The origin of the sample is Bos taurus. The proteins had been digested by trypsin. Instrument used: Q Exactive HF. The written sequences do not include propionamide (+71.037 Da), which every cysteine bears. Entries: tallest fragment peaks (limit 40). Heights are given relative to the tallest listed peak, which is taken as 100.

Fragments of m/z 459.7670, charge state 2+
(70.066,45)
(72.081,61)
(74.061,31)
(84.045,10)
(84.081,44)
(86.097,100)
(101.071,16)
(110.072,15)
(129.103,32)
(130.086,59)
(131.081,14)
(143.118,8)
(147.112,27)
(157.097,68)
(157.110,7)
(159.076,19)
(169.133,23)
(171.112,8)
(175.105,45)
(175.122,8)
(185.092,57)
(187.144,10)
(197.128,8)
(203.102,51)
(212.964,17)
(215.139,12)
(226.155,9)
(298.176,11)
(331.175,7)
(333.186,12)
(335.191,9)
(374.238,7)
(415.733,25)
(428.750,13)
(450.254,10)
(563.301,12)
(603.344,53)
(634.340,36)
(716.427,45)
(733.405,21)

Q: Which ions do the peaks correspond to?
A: 86.10 L/I immonium | 72.08 V immonium | 130.09 y1-NH3 | 185.09 b2-H2O | 603.34 y5 | 203.10 b2 | 175.11 a2 | 716.43 y6 | 84.08 K-NH3 immonium | 129.10 y1-H2O | 74.06 a1 | 147.11 y1 | 101.07 Q immonium | 215.14 int TI | 298.18 b3-H2O | 84.05 Q-NH3 immonium | 187.14 int TI-CO | 197.13 int TI-H2O | 374.24 y3

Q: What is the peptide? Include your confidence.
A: TTITQQVK
Conf.: 98%

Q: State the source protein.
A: Vesicle-fusing ATPase (NSF, A0A3Q1LSE5), residues 692 to 699.